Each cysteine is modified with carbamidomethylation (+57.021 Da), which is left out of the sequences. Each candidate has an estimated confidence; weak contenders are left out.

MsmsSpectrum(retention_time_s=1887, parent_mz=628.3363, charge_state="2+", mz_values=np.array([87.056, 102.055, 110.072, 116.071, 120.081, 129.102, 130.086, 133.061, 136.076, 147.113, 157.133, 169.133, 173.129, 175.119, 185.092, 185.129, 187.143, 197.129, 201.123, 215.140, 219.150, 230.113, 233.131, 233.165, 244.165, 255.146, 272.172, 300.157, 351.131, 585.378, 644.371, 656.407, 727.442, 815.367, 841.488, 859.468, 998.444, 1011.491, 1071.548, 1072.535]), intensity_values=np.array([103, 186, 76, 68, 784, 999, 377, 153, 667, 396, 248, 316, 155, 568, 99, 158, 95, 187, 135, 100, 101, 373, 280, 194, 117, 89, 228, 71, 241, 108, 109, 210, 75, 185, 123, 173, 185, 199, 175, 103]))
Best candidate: LADDNAASLLPR
Estimated confidence: very high, 99%
Modified residues: none
Elemental formula: C53H90N16O19
Mass error: +1.0 ppm
Intensity explained: 27%
Cleavages seen: 8 of 11
Protein's organism: Leishmania mexicana
Stretches of unproven order: L1-A2, S8-L10
Peak annotations: y(1) at 175.119; int(AAS) at 230.113; a(2) at 157.133; y(2) at 272.172; y(6) at 656.407; y(10) at 1071.548; b(2) at 185.129; y(8) at 841.488; y(5) at 585.378; imm(N) at 87.056; y(2)-NH3 at 255.146; y(7) at 727.442; b(3) at 300.157

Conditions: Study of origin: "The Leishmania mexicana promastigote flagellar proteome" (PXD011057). Organism: Leishmania mexicana MHOM/GT/2001/U1103. Sample conditions: run type: fraction series; time: promastigote stage; material: deflagellated cell bodies; extract: detergent-soluble (1% octylglucoside supernatant); fraction: gel slice 3. The proteins were cleaved with trypsin. The peptides were measured on Q Exactive.